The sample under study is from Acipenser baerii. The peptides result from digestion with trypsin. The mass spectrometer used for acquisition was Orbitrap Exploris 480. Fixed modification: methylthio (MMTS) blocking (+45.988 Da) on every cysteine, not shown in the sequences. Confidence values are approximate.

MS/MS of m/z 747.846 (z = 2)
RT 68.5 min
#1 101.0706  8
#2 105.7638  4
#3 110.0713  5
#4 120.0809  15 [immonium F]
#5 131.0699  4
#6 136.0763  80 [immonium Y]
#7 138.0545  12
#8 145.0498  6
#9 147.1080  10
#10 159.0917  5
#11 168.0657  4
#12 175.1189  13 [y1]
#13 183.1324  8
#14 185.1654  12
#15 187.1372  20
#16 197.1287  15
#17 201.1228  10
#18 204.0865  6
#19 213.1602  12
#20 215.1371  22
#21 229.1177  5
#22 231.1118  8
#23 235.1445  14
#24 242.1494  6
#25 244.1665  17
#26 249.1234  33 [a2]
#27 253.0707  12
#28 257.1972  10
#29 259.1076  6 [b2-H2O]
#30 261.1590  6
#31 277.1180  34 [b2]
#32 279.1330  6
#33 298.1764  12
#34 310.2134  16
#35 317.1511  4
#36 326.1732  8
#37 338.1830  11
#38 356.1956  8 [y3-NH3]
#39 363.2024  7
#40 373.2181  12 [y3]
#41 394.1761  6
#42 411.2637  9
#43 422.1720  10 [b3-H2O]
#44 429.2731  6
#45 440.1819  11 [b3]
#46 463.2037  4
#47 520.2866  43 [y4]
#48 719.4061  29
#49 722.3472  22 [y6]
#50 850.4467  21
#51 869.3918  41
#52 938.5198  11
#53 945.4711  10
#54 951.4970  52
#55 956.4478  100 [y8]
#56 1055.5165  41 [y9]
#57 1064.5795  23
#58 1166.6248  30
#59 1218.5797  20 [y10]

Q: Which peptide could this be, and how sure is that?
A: EFYVSFSDFPTR
Confidence: 0.99
Another precursor seems to contribute: LTLTLTMGTVVSTR, charge 2, m/z 746.93; its peaks: 215.1371 [b2] | 429.2731 [b4] | 719.4061 [y7] | 850.4467 [y8] | 951.4970 [y9] | 1064.5795 [y10]